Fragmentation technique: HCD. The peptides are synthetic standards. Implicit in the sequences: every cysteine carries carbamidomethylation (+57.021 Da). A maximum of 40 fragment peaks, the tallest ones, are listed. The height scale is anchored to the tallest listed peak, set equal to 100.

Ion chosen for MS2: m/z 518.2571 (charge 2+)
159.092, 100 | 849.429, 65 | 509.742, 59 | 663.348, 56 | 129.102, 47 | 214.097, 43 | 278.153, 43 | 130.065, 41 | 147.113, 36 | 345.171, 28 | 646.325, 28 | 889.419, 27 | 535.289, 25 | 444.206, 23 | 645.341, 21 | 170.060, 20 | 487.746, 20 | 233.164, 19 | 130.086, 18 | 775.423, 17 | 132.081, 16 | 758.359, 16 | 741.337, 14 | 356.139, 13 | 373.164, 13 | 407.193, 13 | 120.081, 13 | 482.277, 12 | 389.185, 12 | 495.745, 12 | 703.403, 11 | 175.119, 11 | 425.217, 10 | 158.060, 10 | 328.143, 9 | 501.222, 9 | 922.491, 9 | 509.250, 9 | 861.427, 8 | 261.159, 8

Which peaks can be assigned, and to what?
y1-18 (129.102), y1-17 (130.086), y1 (147.113), Imm-W (159.092), y2 (278.153), a2 (345.171), b2 (373.164), y3-18 (389.185), y3 (407.193), y6(2+) (425.217), b3 (501.222), precursor-18(2+) (509.250), precursor-17(2+) (509.742), y4 (535.289), y5-18 (645.341), y5-17 (646.325), y5 (663.348), b5-17 (741.337), b5 (758.359), y6 (849.429)

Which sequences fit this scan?
WWQKEMK, probability 99%

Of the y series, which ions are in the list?
y1, y2, y3, y4, y5 and y6.

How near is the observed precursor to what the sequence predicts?
From the calculated m/z, 518.2577, an error of -1.1 ppm follows.

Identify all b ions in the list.
b2, b3 and b5.

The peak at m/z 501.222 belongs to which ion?
Identity of m/z 501.222: b3 - the first 3 residues (WWQ), charge 1+.